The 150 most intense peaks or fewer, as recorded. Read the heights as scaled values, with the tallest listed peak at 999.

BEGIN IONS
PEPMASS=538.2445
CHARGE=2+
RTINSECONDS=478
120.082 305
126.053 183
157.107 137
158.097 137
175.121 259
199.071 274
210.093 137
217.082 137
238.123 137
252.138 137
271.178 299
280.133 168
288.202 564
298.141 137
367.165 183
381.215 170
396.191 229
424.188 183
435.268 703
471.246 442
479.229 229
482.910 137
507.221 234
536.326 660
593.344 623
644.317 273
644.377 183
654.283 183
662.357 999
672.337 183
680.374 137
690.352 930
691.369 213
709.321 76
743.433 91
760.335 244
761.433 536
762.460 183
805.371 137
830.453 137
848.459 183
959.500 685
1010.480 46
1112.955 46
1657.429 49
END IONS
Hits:
1) ESVS(ph)GTFIR | near certain
Modifications: phosphorylation on S4; Calculated mass: 1074.4747 Da; Intensity explained: 51%; Bond coverage: 7 of 8; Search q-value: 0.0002; Measured neutral mass: 1074.474 Da
Peak annotations:
* 662.357 = y6-H3PO4
* 435.268 = y3
* 536.326 = y4
* 593.344 = y5
* 288.202 = y2
* 761.433 = y7-H3PO4
* 120.082 = Imm-F
* 271.178 = y2-NH3
* 199.071 = b2-H2O
* 175.121 = y1
* 760.335 = y6
* 848.459 = y8-H3PO4
* 381.215 = y7-H3PO4++
* 157.107 = y1-H2O
* 217.082 = b2
* 298.141 = b3-H2O

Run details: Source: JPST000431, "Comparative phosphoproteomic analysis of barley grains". Experimental condition: organism: Hordeum vulgare; material: seed embryo; extract: phosphopeptide enrichment (HAMMOC). Enzymatic digestion was performed using trypsin. Acquisition instrument: TripleTOF 5600.